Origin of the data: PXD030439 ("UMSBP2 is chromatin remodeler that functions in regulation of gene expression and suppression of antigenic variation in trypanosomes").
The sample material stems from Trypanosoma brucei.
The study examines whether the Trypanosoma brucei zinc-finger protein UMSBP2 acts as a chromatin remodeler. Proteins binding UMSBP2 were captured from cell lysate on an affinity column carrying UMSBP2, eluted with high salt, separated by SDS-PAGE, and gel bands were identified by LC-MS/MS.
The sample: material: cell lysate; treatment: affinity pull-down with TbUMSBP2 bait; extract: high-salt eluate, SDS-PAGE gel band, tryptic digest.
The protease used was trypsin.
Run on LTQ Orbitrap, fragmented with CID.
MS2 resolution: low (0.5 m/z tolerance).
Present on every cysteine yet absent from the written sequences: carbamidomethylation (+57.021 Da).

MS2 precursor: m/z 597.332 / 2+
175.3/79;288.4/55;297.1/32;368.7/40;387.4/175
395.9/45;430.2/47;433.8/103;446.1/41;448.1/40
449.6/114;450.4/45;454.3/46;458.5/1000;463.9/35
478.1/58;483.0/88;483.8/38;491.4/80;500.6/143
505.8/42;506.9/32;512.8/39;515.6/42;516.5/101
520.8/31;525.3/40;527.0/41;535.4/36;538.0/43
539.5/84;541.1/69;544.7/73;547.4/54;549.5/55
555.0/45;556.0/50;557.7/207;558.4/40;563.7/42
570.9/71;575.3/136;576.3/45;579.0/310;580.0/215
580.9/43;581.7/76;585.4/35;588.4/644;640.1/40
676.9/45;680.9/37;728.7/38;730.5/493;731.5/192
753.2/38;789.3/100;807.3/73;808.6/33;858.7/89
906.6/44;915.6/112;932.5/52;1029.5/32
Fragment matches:
- 175.3: y1+ +R
- 288.4: y2+ +L
- 387.4: y3+ +V
- 500.6: y4+ +I
- 730.5: y6+ +ET
- 858.7: y7+ +K
- 915.6: y8+ +G
- 458.5: y8++
- 906.6: b8+
- 449.6: y8-H2O++
- 575.3: b5-H2O+
- 789.3: b7-H2O+
- 588.4: precursor-H2O++
- 731.5: y6+ iso1
Candidates, best first:
* YDGKETIVLR (confidence 99%)
Calculated mass: 1192.6452 Da
Explained intensity: 52%
Backbone bonds with an ion: 7 of 9
Observed mass: 1192.649 Da